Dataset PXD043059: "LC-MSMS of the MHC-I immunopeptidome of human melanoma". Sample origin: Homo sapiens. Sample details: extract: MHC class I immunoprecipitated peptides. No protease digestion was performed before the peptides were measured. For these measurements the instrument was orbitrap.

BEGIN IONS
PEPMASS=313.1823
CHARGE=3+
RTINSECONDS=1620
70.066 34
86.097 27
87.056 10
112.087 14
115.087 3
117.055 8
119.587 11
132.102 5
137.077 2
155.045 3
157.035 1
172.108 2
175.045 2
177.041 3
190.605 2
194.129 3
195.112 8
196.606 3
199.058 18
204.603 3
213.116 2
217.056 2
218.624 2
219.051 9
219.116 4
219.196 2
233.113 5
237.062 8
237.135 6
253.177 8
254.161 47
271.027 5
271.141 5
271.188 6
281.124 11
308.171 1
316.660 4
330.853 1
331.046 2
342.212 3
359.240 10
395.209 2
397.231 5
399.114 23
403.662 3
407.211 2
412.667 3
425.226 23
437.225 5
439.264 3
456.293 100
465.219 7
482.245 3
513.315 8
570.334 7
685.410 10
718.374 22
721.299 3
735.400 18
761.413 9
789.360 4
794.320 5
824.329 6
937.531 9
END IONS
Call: RPNGGPRAL
Conf.: near certain, 99%
Mods: none | Elemental formula: C39H68N16O11 | Calculated monoisotopic mass: 936.5253 Da | Mass error: -0.3 ppm | Share of listed intensity explained: 64% | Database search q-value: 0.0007 | Protein match: Homeobox protein Hox-B4 (HOXB4, P17483) | Species: Homo sapiens | Order taken from the database: R1-P2
Labelled peaks:
| m/z | ion |
|---|---|
| 70.066 | imm P |
| 86.097 | imm L/I |
| 87.056 | imm N |
| 112.087 | imm R-NH3 |
| 132.102 | y1 |
| 204.603 | b4-NH3²⁺ |
| 213.116 | b4²⁺ |
| 233.113 | b5-NH3²⁺ |
| 237.135 | b2-NH3 |
| 254.161 | b2 |
| 342.212 | y3-NH3 |
| 359.240 | y3 |
| 395.209 | b8-NH3²⁺ |
| 397.231 | a4 |
| 407.211 | b4-H2O |
| 425.226 | b4 |
| 439.264 | y4-NH3 |
| 456.293 | y4 |
| 465.219 | b5-NH3 |
| 482.245 | b5 |
| 513.315 | y5 |
| 570.334 | y6 |
| 718.374 | b7-NH3 |
| 735.400 | b7 |
| 937.531 | p |